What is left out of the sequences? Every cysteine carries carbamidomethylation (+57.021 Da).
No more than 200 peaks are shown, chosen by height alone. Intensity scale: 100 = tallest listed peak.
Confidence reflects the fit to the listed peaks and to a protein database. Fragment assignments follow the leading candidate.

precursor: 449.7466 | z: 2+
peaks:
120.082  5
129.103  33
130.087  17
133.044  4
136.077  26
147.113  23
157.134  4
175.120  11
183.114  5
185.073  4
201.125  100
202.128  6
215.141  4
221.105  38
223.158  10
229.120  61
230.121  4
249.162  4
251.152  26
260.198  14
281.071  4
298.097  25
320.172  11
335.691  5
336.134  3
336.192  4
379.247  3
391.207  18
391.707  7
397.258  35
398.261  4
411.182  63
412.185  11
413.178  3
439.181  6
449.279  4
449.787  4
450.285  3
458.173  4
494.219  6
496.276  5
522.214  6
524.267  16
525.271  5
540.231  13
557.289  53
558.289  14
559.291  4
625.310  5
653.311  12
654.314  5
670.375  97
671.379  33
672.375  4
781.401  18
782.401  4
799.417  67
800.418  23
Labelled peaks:
147.113  y1 +K
260.198  y2 +L
397.258  y3 +H
557.289  y4 +C
670.375  y5 +I
335.691  y5++
799.417  y6 +E
229.120  b2 +VE
129.103  y1-H2O
130.087  y1-NH3
379.247  y3-H2O
781.401  y6-H2O
391.207  y6-H2O++
201.125  a2
223.158  int. HL-CO
251.152  int. HL
298.097  int. CH
411.182  int. ICH
524.267  int. ICHL
133.044  Imm-C(cam)
202.128  a2 13C
230.121  b2 13C
336.192  y5++ 13C
391.707  y6-H2O++ 13C
398.261  y3 13C
412.185  int. ICH 13C
525.271  int. ICHL 13C
558.289  y4 13C
559.291  y4 13C2
671.379  y5 13C
782.401  y6-H2O 13C
800.418  y6 13C
Shortlist:
* VEICHLK (prob. 99%)
Chemical formula: C39H67N11O11S
Share of listed intensity explained: 80%
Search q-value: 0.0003
Residues the ladder does not order: none

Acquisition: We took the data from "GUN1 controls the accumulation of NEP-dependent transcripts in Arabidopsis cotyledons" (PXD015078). Sampled organism(s): Arabidopsis thaliana. Sample conditions: strain: Col-0; genotype: wild type; material: seedlings (cotyledons); treatment: none (no lincomycin); time: 6 days after sowing; extract: soluble protein fraction. Enzyme: trypsin. Data were collected on Q Exactive.